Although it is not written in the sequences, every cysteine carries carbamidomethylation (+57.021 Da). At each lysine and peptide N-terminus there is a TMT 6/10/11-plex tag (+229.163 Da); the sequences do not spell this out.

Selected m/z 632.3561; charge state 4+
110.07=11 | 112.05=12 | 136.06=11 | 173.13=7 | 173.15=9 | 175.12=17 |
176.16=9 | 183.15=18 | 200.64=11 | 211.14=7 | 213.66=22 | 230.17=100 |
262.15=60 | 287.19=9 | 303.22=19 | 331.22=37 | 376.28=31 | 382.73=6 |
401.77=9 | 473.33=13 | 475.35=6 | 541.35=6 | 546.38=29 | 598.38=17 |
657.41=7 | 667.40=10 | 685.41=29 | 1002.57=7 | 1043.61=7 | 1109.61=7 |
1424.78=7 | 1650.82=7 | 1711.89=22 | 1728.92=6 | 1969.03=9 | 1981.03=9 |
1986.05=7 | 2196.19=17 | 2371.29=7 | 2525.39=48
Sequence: TPLGSISAENQRPREDAVK [99%]
Modified residues: only the fixed ones; Calculated monoisotopic mass: 2525.3967 Da; Share of listed intensity explained: 55%; Cleavages seen: 9 of 18; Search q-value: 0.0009; Protein: Protein TANC1 (TANC1, Q9C0D5); Species: Homo sapiens; Measured neutral mass: 2525.395 Da; Stretches of unproven order: P2-L3, S7-R12, P13-D16
Identified fragments: 230.17 (tag ion), 331.22 (b1+), 376.28 (y1+), 546.38 (y3+), 685.41 (b5+), 1711.89 (y13-NH3+), 303.22 (a1+), 2196.19 (y18+), 598.38 (b4+), 667.40 (b5-H2O+), 1981.03 (b16+), 1969.03 (y16-NH3+), 1043.61 (y7+), 1986.05 (y16+), 657.41 (a5+), 1424.78 (y10-NH3+), 541.35 (b3+), 1728.92 (y13+), 475.35 (y2+)

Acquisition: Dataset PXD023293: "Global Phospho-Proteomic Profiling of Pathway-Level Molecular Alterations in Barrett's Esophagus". Organism(s): Homo sapiens. The sample: material: esophageal biopsy; multiplexed: Barrett's esophagus, paired adjacent normal and non-Barrett's control biopsies. For digestion, trypsin was used. MS instrument: Q Exactive HF-X. Processing: isotope clusters collapsed and converted to charge 1; other peaks left as measured.